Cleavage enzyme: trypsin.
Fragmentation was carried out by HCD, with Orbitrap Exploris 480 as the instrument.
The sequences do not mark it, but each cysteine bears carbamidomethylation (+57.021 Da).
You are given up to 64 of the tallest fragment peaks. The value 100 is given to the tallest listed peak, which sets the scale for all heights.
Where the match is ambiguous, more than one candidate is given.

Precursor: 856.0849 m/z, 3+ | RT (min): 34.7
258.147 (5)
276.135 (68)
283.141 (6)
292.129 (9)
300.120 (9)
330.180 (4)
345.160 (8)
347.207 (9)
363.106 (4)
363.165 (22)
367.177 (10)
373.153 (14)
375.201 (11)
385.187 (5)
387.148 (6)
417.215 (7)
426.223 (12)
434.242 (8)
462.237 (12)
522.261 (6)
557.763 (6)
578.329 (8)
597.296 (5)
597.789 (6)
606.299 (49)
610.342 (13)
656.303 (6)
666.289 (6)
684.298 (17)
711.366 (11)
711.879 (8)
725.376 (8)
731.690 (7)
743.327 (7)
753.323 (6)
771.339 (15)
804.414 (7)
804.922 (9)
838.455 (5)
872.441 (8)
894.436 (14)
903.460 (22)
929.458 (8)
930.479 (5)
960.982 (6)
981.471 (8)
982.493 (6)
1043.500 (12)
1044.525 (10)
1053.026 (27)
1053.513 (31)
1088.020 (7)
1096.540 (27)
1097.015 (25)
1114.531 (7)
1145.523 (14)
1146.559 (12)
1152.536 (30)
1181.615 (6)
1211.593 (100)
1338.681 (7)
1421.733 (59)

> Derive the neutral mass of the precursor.
Using (m/z − 1.00728) × 3, the mass is 2565.233 Da.

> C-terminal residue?
That is arginine (R).

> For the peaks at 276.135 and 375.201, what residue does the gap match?
Peak-to-peak difference 99.066; matches valine (V), residue mass 99.068.

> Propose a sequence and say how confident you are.
GFAVSPSDPTWPIPANGFDALGGHR
Est. probability: 99%
Could also be: none

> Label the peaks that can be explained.
258.147 internal-AVS; 276.135 b3+; 283.141 internal-PAN; 300.120 internal-PSD; 347.207 a4+; 367.177 internal-PTW-H2O; 375.201 b4+; 385.187 internal-PTW; 426.223 y4+; 434.242 a5+; 462.237 b5+; 522.261 y10++; 557.763 y11++; 597.296 y12-H2O++; 597.789 y12-NH3++; 606.299 y12++; 610.342 y6+; 684.298 internal-PSDPTW; 711.366 y14++; 725.376 y7+; 743.327 b8-H2O+; 804.414 y15++; 804.922 y15++ iso1; 872.441 y8+; 894.436 y17-H2O++; 903.460 y17++; 929.458 y9+; 960.982 y18++; 1043.500 y10+; 1053.026 y20++; 1088.020 y21-NH3++; 1096.540 y21++; 1114.531 y11+; 1145.523 b11+; 1211.593 y12+; 1421.733 y14+

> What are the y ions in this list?
y4, y6, y7, y8, y9, y10, y11, y12, y14, y15, y17, y18, y20 and y21.

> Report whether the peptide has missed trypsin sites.
None present.